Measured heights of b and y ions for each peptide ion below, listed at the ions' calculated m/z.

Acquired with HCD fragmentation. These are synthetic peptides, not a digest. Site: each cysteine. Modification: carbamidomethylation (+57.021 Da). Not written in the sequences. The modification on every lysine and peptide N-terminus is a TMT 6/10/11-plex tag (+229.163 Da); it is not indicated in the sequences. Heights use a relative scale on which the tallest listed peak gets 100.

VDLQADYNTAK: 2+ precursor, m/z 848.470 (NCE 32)
329.239 37 b1+
376.276 47 y1+
444.266 100 b2+
447.313 22 y2+
548.361 32 y3+
557.350 28 b3+
662.403 19 y4+
685.408 42 b4+
756.445 20 b5+
825.467 63 y5+
871.472 71 b6+
940.494 22 y6+
1011.531 32 y7+
1034.536 12 b7+
1139.589 21 y8+
1148.578 17 b8+
1249.626 7 b9+
1252.673 40 y9+
1320.663 9 b10+
1367.700 30 y10+

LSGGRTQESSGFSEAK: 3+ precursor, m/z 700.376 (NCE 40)
343.254 44 b1+
350.719 11 b5++
376.276 100 y1+
430.286 16 b2+
447.313 96 y2+
487.308 16 b3+
521.274 12 y8++
529.793 18 b8++
544.329 21 b4+
573.309 7 b9++
576.355 41 y3+
645.336 16 b11++
663.387 67 y4+
718.870 13 b12++
762.386 17 b13++
778.399 8 y12++
810.456 26 y5+
826.908 35 b14++
835.421 10 y14++
862.426 10 b15++
867.477 27 y6+
878.937 26 y15++
954.509 34 y7+
1041.541 44 y8+
1170.584 17 y9+

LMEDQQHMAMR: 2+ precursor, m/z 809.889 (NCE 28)
175.119 20 y1+
343.254 20 b1+
556.274 20 b7++
657.313 20 b9++
718.364 100 b4+
901.413 80 y7+
974.481 20 b6+
1016.440 20 y8+
1276.523 40 y10+

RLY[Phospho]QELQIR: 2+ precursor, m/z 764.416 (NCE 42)
175.119 100 y1+
265.176 2 y4++
288.203 24 y2+
386.271 31 b1+
416.262 14 y3+
435.725 11 b4++
499.355 5 b2+
500.247 62 b5++
529.346 39 y4+
556.789 23 b6++
620.818 22 b7++
658.388 7 y5+
677.360 6 b8++
742.385 3 b3+
786.447 5 y6+
870.444 7 b4+
999.486 20 b5+
1029.476 7 y7+
1112.570 12 b6+
1142.561 12 y8+
1240.629 11 b7+
1353.713 3 b8+

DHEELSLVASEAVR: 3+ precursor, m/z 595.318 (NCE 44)
175.119 44 y1+
241.632 39 b2++
274.187 6 y2+
306.153 70 b3++
345.197 43 b1+
370.674 100 b4++
427.216 20 b5++
470.732 10 b6++
474.267 8 y4+
482.256 96 b2+
561.299 27 y5+
611.299 39 b3+
632.336 59 y6+
731.405 34 y7+
740.341 36 b4+
844.489 9 y8+
853.425 7 b5+
931.521 15 y9+
940.457 5 b6+

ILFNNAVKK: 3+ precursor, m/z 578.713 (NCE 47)
343.254 100 b1+
367.270 5 y2++
376.276 68 y1+
416.805 7 y3++
452.323 5 y4++
456.338 65 b2+
566.366 4 y6++
603.407 26 b3+
639.900 8 y7++
696.442 8 y8++
717.450 29 b4+
733.534 17 y2+
831.493 25 b5+
902.530 15 b6+
1001.598 10 b7+